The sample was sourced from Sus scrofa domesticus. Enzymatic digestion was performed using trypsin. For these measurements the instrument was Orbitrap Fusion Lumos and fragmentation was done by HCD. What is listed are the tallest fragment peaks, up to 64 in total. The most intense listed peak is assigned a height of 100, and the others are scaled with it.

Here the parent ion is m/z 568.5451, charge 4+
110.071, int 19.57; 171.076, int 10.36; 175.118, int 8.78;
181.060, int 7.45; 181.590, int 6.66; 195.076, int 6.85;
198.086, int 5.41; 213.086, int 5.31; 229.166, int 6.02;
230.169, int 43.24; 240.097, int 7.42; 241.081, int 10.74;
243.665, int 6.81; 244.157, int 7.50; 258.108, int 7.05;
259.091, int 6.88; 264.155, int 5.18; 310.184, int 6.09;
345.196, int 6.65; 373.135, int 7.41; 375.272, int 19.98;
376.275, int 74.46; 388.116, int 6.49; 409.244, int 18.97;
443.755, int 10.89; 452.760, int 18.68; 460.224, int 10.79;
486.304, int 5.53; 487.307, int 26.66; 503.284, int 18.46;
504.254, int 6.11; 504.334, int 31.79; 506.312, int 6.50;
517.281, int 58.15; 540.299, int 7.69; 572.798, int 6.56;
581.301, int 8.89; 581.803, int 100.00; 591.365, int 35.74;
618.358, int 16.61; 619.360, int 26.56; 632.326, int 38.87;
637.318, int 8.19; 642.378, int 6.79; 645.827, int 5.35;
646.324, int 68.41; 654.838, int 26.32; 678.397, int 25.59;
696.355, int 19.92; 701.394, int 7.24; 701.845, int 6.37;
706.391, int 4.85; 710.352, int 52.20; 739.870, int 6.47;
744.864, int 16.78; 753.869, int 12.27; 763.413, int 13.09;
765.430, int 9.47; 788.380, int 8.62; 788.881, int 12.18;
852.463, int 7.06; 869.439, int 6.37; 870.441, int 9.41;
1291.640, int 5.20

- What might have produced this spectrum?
  * (tmt)-N(deam)DK(tmt)SEEEQSSSSQK(tmt) - 99%

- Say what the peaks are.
  - intact tag, 230.169
- EQ-H2O internal, 240.097
- EE-H2O internal, 241.081
- y2-NH3(2+), 244.157
- EQ internal, 258.108
- EE internal, 259.091
- b1, 345.196
- y1, 376.275
- b3(2+), 409.244
- b4-H2O(2+), 443.755
- b4(2+), 452.760
- b2, 460.224
- y2-NH3, 487.307
- y2, 504.334
- b5(2+), 517.281
- b6-H2O(2+), 572.798
- b6(2+), 581.803
- y3, 591.365
- b7-H2O(2+), 637.318
- b7(2+), 646.324
- y4, 678.397
- b8-NH3(2+), 701.845
- b8(2+), 710.352
- b9-H2O(2+), 744.864
- b9(2+), 753.869
- y5, 765.430
- b10-H2O(2+), 788.380
- b10-H2O(2+)+i, 788.881
- y6, 852.463
- b7, 1291.640

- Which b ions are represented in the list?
  b1, b2, b3, b4, b5, b6, b7, b8 and b9.

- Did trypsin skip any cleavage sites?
  The number of missed sites is 1: after K3.